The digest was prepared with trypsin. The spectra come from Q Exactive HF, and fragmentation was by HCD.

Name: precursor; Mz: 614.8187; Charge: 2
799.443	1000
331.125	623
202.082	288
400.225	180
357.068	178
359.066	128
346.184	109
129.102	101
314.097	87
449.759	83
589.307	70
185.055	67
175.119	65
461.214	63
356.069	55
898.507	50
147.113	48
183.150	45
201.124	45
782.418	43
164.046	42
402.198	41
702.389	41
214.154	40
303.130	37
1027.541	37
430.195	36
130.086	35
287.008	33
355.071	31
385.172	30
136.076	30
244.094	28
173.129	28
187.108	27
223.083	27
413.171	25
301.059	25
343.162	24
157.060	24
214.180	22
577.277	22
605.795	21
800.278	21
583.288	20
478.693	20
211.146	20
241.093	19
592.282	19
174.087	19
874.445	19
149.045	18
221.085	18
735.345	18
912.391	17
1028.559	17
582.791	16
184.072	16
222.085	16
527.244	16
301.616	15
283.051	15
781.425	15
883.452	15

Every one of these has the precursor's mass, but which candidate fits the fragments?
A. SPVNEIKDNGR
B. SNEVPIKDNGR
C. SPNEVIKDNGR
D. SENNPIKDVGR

B, i.e. SNEVPIKDNGR. The matched b and y ions number 7 for A, 14 for B, 7 for C and 4 for D.

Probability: 99%
Explained peaks:
174.087: a2
175.119: y1
183.150: int PI-CO
184.072: b2-H2O
185.055: b2-NH3
202.082: b2
211.146: int PI
244.094: int NE
303.130: a3
314.097: b3-NH3
331.125: b3
343.162: int NEV
346.184: y3
400.225: y7^2
402.198: a4
413.171: b4-NH3
430.195: b4
449.759: y8^2
461.214: y4
527.244: b5
589.307: y5
702.389: y6
781.425: y7-H2O
782.418: y7-NH3
799.443: y7
883.452: b8
898.507: y8